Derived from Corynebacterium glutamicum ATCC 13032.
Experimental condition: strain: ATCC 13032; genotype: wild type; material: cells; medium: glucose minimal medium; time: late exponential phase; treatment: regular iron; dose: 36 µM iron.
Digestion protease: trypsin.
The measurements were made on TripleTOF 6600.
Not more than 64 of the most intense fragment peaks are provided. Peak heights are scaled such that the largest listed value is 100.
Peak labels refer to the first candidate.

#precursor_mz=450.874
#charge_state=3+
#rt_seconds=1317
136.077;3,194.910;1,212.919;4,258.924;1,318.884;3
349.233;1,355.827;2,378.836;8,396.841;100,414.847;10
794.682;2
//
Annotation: 136.077 imm Y
ID: AYGTYADYRDR
Confidence: low, 60%
Other candidates: something unlisted, low, 40%
Observed mass: 1349.600 Da